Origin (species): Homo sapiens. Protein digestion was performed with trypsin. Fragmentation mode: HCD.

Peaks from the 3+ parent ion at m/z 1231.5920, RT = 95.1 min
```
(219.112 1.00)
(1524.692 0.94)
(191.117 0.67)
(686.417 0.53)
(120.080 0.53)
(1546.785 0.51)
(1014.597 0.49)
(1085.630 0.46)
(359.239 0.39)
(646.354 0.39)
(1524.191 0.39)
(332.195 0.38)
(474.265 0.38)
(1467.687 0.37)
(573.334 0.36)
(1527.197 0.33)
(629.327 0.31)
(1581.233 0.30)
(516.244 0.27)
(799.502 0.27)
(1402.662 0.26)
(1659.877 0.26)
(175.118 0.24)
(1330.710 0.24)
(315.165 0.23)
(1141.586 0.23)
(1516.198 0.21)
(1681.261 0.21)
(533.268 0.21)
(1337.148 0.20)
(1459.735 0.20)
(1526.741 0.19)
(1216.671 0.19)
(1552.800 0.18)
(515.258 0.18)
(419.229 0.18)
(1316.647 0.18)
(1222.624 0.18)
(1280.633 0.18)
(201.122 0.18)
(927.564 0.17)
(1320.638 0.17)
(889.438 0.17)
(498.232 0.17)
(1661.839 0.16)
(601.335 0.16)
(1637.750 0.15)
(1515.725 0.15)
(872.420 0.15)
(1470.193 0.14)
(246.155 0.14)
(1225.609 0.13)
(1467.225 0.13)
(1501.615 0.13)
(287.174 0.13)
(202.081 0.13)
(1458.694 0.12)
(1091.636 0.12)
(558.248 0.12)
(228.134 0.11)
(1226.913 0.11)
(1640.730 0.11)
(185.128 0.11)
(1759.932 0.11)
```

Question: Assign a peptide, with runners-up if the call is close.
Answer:
#1 AFISNLNEMNDYAGQHEVISENMASQIIVDLAR (99%)

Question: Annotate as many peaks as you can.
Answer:
y1 175.118
y2 246.155
y3 359.239
y4 474.265
y5 573.334
y5²⁺ 287.174
y6 686.417
y7 799.502
y8 927.564
y9 1014.597
y10 1085.630
y11 1216.671
y12 1330.710
y13 1459.735
y14 1546.785
y15 1659.877
y22²⁺ 1222.624
y24²⁺ 1337.148
y25²⁺ 1402.662
y27²⁺ 1524.191
y29²⁺ 1637.750
b2 219.112
b3 332.195
b4 419.229
b5 533.268
b6 646.354
b8 889.438
y26-NH3²⁺ 1458.694
b5-H2O 515.258
b5-NH3 516.244
b6-NH3 629.327
b8-NH3 872.420
a2 191.117
int. LA 185.128
int. IS 201.122
int. SN 202.081
int. NL 228.134
int. ISN 315.165
F immonium 120.080
y27²⁺ M+1 1524.692

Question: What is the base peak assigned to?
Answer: The annotation at m/z 219.112 is b2, which stands for the first 2 residues (AF), charge 1+.

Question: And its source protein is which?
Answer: Formin-binding protein 1 (FNBP1, Q96RU3), residues 72 to 104.

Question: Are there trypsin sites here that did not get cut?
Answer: No site was missed.